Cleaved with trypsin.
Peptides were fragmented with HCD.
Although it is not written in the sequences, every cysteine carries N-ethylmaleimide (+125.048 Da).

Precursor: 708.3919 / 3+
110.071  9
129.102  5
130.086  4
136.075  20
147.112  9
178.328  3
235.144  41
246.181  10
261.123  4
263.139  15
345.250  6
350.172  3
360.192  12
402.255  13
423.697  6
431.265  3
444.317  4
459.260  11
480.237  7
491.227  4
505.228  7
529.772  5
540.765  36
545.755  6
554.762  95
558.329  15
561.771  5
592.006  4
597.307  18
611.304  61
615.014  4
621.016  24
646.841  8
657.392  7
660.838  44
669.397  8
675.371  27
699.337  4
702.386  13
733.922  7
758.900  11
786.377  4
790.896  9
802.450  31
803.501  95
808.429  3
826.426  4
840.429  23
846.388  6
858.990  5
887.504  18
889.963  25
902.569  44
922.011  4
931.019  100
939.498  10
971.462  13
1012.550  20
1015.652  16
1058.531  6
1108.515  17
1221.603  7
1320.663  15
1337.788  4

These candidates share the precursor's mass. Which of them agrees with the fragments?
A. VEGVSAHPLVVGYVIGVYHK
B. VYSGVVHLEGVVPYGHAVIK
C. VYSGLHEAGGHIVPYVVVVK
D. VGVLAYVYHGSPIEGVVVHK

Answer C: VYSGLHEAGGHIVPYVVVVK. b and y ion matches: 2 for A, 7 for B, 30 for C and 2 for D.

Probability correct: 0.99
Marked peaks: 931.019 is y18++; 554.762 is b11++; 803.501 is y7; 611.304 is b12++; 902.569 is y8; 660.838 is b13++; 235.144 is a2; 802.450 is y15++; 675.371 is y19+++; 889.963 is b17++; 621.016 is y18+++; 840.429 is b16++; 1012.550 is y19++; 136.075 is immonium Y; 887.504 is y17++; 1108.515 is b11; 1015.652 is y9; 558.329 is int PYVVV; 263.139 is b2; 1320.663 is b13; 702.386 is precursor-H2O+++; 971.462 is b10; 402.255 is y7++; 360.192 is int VPY; 459.260 is int VPYV; 246.181 is y2; 939.498 is b18++; 790.896 is b15++; 147.112 is y1; 110.071 is immonium H; 669.397 is y13++; 733.922 is y14++; 657.392 is int PYVVVV; 1221.603 is b12; 545.755 is b11-H2O++; 345.250 is y3; 858.990 is y16++; 129.102 is y1-H2O; 1337.788 is y13; 130.086 is y1-NH3; 786.377 is b7; 261.123 is int PY; 592.006 is y17+++; 444.317 is y4; 922.011 is y18-H2O++; 350.172 is b3